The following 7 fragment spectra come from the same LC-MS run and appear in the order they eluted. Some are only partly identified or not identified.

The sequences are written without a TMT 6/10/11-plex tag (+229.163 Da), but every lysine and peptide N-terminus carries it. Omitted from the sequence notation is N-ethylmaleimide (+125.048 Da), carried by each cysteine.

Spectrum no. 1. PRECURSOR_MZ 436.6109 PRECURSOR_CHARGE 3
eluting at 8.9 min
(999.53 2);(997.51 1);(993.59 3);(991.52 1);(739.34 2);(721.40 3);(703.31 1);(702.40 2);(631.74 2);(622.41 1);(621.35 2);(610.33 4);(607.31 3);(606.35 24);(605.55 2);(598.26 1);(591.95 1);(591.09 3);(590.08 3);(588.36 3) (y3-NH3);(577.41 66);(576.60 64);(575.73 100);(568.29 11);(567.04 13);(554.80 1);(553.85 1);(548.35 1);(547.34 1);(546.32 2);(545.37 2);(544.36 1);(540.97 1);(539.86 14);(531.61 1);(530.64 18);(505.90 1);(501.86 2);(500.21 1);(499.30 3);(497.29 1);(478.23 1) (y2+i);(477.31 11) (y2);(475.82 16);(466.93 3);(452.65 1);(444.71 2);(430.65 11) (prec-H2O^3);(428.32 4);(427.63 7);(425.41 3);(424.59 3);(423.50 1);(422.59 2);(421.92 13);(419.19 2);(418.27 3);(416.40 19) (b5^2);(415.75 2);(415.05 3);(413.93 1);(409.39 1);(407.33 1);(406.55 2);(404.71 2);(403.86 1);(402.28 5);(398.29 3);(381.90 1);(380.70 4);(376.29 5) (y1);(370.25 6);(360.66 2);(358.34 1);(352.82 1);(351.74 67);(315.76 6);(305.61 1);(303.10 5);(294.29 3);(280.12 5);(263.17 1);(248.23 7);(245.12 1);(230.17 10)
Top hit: FVNIQTK
Reliability: probable
Monoisotopic mass: 1306.8015 Da; Explained intensity: 8%

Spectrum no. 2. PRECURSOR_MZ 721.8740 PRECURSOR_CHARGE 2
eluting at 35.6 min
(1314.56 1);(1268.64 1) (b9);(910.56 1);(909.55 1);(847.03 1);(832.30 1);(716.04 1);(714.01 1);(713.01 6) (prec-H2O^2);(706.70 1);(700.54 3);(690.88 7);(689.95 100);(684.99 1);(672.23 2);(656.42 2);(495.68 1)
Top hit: EM(ox)ATQLAFMR
Reliability: possible
Other candidates: EMATQLAFM(ox)R (unlikely)

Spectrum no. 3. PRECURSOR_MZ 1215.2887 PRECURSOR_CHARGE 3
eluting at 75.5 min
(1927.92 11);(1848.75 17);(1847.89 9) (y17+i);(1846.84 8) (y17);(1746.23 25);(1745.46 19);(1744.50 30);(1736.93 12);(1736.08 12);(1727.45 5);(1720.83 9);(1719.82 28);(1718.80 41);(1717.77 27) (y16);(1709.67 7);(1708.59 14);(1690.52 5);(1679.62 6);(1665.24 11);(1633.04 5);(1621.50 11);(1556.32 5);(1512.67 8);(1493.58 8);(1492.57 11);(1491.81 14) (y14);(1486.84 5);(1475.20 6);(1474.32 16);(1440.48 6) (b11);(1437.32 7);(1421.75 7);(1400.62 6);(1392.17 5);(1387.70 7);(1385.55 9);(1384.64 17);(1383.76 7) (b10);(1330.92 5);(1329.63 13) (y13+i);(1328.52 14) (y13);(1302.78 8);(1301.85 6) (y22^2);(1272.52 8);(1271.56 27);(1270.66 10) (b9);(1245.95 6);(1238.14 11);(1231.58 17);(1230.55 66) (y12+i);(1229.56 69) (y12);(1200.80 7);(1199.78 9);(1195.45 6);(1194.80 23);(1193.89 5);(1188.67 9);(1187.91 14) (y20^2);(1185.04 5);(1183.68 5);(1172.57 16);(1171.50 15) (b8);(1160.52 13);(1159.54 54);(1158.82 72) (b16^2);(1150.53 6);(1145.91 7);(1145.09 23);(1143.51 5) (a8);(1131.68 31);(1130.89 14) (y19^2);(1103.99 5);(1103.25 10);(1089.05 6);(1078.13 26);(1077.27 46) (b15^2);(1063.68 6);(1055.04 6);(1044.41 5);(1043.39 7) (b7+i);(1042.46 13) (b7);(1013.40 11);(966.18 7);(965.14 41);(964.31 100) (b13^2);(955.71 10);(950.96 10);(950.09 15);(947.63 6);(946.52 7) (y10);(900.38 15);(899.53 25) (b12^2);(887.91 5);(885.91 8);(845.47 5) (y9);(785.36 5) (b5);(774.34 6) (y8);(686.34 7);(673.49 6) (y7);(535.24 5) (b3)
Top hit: SSMYSQEEVLGKEPEYVPWTATSGPSGIR
Reliability: confident
Monoisotopic mass: 3642.8282 Da; Explained intensity: 40%

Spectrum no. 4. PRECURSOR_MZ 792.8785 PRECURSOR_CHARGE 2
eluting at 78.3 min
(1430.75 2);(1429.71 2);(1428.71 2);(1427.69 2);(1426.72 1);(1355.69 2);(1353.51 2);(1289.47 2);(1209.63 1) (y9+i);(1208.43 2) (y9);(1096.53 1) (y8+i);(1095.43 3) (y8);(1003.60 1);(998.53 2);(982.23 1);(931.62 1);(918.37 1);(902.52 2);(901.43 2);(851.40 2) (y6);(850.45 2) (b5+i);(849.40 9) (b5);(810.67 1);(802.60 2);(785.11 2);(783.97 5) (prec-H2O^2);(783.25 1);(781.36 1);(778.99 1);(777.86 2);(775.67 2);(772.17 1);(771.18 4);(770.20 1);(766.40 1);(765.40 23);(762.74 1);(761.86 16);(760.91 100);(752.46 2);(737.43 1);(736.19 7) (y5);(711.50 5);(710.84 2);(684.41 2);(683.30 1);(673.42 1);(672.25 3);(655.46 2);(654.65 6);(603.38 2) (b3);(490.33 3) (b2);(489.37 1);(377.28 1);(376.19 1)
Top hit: FILMDCM(ox)EGR
Reliability: probable
Monoisotopic mass: 1583.7349 Da; Explained intensity: 15%

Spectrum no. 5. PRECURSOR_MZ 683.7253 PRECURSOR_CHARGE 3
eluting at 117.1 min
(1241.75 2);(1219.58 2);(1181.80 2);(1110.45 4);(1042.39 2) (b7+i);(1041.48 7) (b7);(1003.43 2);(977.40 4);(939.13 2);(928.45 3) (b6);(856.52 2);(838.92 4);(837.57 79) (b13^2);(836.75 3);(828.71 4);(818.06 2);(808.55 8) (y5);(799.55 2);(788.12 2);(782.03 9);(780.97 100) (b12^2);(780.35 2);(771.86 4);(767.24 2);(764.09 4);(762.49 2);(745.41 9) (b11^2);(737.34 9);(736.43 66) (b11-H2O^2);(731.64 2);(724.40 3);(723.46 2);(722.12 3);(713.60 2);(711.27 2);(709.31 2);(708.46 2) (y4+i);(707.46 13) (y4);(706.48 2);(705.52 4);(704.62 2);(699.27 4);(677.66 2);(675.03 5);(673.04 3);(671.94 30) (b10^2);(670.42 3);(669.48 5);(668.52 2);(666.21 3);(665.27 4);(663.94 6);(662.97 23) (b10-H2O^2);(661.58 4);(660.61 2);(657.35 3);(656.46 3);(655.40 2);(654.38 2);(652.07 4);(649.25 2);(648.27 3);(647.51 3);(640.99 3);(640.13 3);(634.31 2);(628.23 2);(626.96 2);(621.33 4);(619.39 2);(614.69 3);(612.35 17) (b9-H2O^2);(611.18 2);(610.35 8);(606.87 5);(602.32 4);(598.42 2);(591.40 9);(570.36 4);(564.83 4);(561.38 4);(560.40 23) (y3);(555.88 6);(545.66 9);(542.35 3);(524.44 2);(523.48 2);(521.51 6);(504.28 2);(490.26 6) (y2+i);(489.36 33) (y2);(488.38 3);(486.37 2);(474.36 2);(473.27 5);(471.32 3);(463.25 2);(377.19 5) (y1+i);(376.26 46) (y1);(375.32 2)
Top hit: VDPEEELSLTFALK
Reliability: confident
Monoisotopic mass: 2048.1447 Da; Explained intensity: 63%

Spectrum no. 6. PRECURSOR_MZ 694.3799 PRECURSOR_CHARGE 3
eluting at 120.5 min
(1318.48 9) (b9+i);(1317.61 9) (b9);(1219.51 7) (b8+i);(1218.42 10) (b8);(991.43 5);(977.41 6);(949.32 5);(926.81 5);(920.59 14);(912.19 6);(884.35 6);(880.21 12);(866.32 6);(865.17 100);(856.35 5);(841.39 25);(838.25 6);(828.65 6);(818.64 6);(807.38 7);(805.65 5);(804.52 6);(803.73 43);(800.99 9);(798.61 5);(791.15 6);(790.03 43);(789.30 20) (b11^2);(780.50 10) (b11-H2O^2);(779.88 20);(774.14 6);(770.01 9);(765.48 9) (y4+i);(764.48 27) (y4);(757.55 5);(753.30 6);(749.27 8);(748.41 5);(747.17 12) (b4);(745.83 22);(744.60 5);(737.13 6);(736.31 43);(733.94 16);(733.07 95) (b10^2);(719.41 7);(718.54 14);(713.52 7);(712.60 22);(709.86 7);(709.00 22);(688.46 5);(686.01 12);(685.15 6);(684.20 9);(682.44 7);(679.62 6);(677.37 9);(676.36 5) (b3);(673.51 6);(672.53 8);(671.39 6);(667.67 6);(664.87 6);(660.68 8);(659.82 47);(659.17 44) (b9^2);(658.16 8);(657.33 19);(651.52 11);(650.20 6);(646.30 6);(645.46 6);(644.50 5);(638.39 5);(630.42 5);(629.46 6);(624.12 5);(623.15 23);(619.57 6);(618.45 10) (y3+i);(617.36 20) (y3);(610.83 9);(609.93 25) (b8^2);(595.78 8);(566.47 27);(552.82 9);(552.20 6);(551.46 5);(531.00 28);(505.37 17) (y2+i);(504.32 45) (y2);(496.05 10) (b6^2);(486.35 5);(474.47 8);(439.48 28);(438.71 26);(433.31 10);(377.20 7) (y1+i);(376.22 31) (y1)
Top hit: AFCADQLDVFLQK
Reliability: probable
Monoisotopic mass: 2080.1069 Da; Explained intensity: 30%

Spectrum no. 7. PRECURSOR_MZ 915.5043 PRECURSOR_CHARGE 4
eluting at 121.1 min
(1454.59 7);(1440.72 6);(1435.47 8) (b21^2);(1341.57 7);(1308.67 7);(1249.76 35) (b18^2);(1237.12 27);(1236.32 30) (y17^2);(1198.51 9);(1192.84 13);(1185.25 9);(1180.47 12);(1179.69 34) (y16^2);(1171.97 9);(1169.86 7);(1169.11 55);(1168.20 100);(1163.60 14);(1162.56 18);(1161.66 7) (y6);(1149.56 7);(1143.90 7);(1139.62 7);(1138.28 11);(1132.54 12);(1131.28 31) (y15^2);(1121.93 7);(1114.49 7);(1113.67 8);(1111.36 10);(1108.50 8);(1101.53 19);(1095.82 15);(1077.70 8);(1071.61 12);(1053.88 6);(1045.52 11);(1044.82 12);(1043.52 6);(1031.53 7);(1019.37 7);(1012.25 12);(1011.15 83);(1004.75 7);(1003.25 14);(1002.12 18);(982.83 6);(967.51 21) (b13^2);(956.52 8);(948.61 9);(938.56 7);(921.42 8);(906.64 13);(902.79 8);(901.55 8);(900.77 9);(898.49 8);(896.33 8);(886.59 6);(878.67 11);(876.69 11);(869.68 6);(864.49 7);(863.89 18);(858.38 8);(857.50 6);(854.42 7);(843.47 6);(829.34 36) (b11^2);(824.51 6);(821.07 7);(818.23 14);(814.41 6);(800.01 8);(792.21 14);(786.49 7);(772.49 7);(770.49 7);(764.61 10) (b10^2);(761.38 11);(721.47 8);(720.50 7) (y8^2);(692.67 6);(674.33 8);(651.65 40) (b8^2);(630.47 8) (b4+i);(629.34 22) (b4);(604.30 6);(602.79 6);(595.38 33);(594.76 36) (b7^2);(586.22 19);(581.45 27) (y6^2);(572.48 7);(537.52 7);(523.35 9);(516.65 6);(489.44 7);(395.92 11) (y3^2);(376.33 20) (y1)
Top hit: GINDSKDLPEEYLSSIYDEIEGKK
Reliability: confident
Monoisotopic mass: 3657.9801 Da; Explained intensity: 28%

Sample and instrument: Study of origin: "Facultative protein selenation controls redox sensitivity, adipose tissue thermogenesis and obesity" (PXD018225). This one is from Mus musculus. The study developed a mass spectrometric method to detect selenium incorporated into proteins in place of sulfur, focusing on thermogenic adipose tissue in mice. It examined facultative selenocysteine incorporation at cysteine sites such as UCP1 C253 and the effect of dietary selenium supplementation. Digest: trypsin. Setup: LTQ Orbitrap Velos, CID. Expect fragment mass errors of up to 0.5 m/z.